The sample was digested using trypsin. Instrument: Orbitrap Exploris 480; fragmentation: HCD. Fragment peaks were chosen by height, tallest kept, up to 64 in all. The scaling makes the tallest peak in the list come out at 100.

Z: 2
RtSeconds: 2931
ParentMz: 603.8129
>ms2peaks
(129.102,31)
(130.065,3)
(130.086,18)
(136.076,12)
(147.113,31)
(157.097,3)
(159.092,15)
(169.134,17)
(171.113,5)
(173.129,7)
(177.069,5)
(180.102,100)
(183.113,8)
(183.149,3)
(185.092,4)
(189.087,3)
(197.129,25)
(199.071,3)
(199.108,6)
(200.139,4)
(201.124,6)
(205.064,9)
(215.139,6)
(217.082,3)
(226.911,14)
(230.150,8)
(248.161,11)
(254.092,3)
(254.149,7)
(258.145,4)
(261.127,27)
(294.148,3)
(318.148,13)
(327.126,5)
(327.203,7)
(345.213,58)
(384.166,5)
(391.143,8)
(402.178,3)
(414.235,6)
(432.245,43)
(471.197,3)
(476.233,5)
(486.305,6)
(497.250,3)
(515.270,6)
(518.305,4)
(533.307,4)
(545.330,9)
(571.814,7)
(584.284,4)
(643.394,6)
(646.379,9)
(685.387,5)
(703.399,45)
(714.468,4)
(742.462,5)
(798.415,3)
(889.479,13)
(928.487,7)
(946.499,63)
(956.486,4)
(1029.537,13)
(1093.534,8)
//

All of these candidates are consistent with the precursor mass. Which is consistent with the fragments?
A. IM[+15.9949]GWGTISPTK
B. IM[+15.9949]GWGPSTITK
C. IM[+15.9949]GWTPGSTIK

A
Count of matched b and y ions: 12 for A, 9 for B and 7 for C.

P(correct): 99%
Annotation: 946.50 y9, 345.21 y3, 703.40 y7, 432.25 y4, 129.10 y1-H2O, 147.11 y1, 261.13 b2, 197.13 b2-CH4SO, 130.09 y1-NH3, 159.09 W immonium, 1029.54 y10-CH4SO, 889.48 y8, 318.15 b3, 248.16 y2, 545.33 y5, 646.38 y6, 205.06 int M[+15.9949]G, 183.11 int IS-H2O, 1093.53 y10, 391.14 int M[+15.9949]GW, 230.15 y2-H2O, 173.13 int IS-CO, 928.49 y9-H2O, 327.20 y3-H2O, 254.15 b3-CH4SO, 571.81 parent-CH4SO++, 199.11 int PT, 201.12 int IS, 215.14 int TI, 414.24 y4-H2O, 171.11 int PT-CO, 177.07 int M[+15.9949]G-CO, 685.39 y7-H2O, 185.09 int SP, 497.25 b5-CH4SO, 157.10 int SP-CO, 798.42 b8-CH4SO, 402.18 int GWGT